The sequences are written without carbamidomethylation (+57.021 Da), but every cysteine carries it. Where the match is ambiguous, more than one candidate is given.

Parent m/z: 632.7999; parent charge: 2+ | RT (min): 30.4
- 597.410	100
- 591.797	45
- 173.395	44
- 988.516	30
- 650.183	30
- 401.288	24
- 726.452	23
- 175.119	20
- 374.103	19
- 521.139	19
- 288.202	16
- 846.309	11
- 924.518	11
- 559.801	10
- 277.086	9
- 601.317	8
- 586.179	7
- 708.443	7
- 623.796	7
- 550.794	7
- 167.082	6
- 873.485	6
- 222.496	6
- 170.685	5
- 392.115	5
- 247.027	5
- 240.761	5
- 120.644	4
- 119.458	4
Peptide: EM[+15.9949]DM[+15.9949]EPVLIR (99%)
Mods: oxidation on M2 and oxidation on M4; Elemental formula: C52H89N13O19S2; Precursor mass error: +1.1 ppm; Explained intensity: 68%; Backbone bonds with an ion: 7 of 9; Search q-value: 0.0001; Stretches of unproven order: E1-M2, P6-V7
What each peak is:
* 175.119 = y1+
* 277.086 = b2+
* 288.202 = y2+
* 374.103 = b3-H2O+
* 392.115 = b3+
* 401.288 = y3+
* 521.139 = b4-H2O+
* 597.410 = y5+
* 623.796 = precursor-H2O++
* 650.183 = b5-H2O+
* 708.443 = y6-H2O+
* 726.452 = y6+
* 846.309 = b7-H2O+
* 873.485 = y7+
* 924.518 = y8-CH4SO+
* 988.516 = y8+

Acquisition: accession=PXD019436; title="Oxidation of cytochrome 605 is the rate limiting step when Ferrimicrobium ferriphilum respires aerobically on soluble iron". Derived from Ferrimicrobium acidiphilum DSM 19497. Recorded for this sample: run type: fraction series; strain: DSM 19497; material: cells; fraction: basic reverse phase fraction 02. Cleavage enzyme: trypsin. Spectra from Orbitrap Fusion, fragmentation method HCD.